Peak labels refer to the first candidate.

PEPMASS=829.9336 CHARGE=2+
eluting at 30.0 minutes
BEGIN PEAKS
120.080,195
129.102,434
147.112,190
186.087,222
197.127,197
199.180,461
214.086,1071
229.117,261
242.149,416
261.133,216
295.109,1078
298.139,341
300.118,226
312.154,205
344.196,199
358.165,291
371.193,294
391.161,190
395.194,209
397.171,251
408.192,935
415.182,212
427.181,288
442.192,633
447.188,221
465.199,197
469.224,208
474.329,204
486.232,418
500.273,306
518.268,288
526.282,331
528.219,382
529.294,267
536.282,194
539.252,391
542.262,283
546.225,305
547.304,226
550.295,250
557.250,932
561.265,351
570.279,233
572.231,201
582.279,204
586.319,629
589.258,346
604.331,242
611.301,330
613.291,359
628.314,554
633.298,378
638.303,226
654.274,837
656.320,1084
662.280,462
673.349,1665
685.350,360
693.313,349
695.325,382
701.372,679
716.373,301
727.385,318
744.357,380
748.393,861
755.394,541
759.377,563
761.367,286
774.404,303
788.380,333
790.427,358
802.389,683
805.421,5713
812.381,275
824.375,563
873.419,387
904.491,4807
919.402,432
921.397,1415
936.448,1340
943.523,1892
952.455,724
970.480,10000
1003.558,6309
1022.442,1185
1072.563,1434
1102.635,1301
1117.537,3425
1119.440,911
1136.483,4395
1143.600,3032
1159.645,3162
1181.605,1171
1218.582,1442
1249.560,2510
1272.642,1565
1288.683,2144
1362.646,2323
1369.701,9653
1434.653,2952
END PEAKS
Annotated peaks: 147.112: y1 +K | 474.329: y4 +TLL | 748.393: y7 +GGC[+57.0215] | 805.421: y8 +G | 904.491: y9 +V | 1003.558: y10 +V | 1102.635: y11 +V | 1159.645: y12 +G | 1288.683: y13 +E | 242.149: b3 +AAV | 371.193: b4 +E | 557.250: b6 +EG | 656.320: b7 +V | 755.394: b8 +V | 129.102: y1-H2O | 539.252: b6-H2O | 638.303: b7-H2O | 415.182: int. VEEG
Plausible peptides:
1. AAVEEGVVVGGGC[+57.0215]TLLK, 0.90
Modified residues: carbamidomethylation on C13
Chemical formula: C71H123N19O24S
Calculated mass: 1657.8709 Da
Explained intensity: 28%
Cleavages seen: 10 of 16
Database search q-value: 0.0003
Source protein: Uncharacterized protein (PPAR00522_LOCUS17685, A0A7S0VJG3)
Residues: 440-456
Precursor neutral mass: 1657.853 Da
Likely co-fragmented peptide: IIDTTFPAESGPDGLK (2+, m/z 830.92): 529.294: y5 | 586.319: y6 | 673.349: y7 | 802.389: y8 | 970.480: y10

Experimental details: Source organism: Polytomella sp. SAG 198.80. Sample conditions: strain: SAG 198.80; material: cells; medium: HBP medium with butyrate (1 gC/L); time: exponential growth phase. Proteolysis: trypsin. Acquired on Q Exactive HF.